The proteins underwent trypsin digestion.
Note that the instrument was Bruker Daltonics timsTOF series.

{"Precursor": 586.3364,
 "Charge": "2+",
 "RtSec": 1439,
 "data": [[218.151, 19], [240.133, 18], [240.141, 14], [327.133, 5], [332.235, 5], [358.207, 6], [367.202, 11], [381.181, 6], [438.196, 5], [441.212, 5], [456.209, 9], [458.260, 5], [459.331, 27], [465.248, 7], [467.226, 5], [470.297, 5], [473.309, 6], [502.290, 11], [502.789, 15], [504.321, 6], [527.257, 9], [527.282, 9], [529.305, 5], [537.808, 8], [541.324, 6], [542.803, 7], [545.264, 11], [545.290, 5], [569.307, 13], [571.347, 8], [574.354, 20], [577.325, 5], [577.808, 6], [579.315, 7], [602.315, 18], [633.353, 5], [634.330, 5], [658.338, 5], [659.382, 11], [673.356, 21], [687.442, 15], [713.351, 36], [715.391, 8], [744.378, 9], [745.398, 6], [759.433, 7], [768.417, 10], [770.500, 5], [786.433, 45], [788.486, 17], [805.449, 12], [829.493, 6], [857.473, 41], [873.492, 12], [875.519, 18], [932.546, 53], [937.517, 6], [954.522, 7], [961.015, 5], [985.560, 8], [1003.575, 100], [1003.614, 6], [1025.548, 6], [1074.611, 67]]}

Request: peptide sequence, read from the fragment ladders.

The precursor, m/z 586.3364 with charge state 2+, has neutral mass 1170.658 Da.

y-ion ladder, read starting at the C-terminus, from H2O plus a proton (19.018):
y2 218.151: +199.133 = possibly A + K (order not shown)
y4 459.331: +241.180 = possibly K + L/I (order not shown)
y5 574.354: +115.023 = D
y6 687.442: +113.088 = L/I
y7 788.486: +101.044 = T
y8 875.519: +87.033 = S
y9 932.546: +57.027 = G
y10 1003.575: +71.029 = A
y11 1074.611: +71.036 = A
Last y -> MH+ (whole peptide): 97.05 = P

b ions: N-terminus first, starting mass one proton (1.007):
b? 240.133: +239.126 = an open gap
b? 713.351: +473.218 = an open gap
b? 954.522: +241.171 = possibly K + L/I (order not shown)
b? 1025.548: +71.026 = A
Step from the last b ion to MH+ less water: 128.11 = K

Result: PAAGSTLD[241.171 Da]AK, incomplete where a mass is shown. L is written for L/I.

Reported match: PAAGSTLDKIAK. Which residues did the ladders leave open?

241.171 = KI (calculated 241.179)
Whole peptide: calculated 1170.661 Da, measured 1170.658.

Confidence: high
Assigned peaks: y2 at 218.15, b3 at 240.13, y9-NH3 2+ at 458.26, y4 at 459.33, b6-H2O at 467.23, int(LDKI) at 470.30, y10 2+ at 502.29, y11 2+ at 537.81, y5 at 574.35, precursor-H2O 2+ at 577.33, y6 at 687.44, b8 at 713.35, y7 at 788.49, y8 at 875.52, y9 at 932.55, b10 at 954.52, y10-H2O at 985.56, y10 at 1003.58, b11 at 1025.55, y11 at 1074.61